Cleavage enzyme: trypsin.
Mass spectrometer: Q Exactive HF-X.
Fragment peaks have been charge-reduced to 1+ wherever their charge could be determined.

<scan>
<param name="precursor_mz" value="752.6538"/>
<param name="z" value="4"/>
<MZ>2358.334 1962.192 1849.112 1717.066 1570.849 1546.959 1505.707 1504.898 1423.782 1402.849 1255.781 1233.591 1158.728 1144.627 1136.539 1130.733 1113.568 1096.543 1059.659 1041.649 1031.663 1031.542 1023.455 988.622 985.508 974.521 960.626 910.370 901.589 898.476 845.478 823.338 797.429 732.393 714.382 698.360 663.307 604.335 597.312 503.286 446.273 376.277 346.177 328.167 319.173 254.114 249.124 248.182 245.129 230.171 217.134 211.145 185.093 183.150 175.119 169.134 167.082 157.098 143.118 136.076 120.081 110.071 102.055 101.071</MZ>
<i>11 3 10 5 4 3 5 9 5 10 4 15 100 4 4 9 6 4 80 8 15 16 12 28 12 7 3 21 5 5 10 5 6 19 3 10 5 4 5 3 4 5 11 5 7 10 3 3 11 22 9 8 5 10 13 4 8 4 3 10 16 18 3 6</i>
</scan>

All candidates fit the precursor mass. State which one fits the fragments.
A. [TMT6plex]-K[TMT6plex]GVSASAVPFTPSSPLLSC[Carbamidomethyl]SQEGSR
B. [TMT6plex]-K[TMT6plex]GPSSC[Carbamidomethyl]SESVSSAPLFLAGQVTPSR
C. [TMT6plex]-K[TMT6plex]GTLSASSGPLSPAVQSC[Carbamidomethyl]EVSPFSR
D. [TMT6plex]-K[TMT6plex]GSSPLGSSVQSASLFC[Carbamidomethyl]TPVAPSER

Select A ([TMT6plex]-K[TMT6plex]GVSASAVPFTPSSPLLSC[Carbamidomethyl]SQEGSR). Ion matches (b and y): 14 for A, 1 for B, 1 for C and 1 for D.

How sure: 99%
Fragment assignments:
  175.119 y1
  319.173 y3
  663.307 y6
  823.338 y7
  910.370 y8
  1023.455 y9
  1136.539 y10
  1233.591 y11
  901.589 b5
  988.622 b6
  1059.659 b7
  1158.728 b8
  1255.781 b9
  1402.849 b10
  1041.649 b7-H2O
  960.626 a6
  1031.663 a7
  1130.733 a8
  157.098 internal GV
  167.082 internal PS-H2O
  183.150 internal PL-CO
  185.093 internal PS
  211.145 internal PL
  217.134 internal PF-CO
  245.129 internal PF
  249.124 internal FT
  328.167 internal PFT-H2O
  346.177 internal PFT
  101.071 immonium Q
  102.055 immonium E
  120.081 immonium F
  230.171 tag ion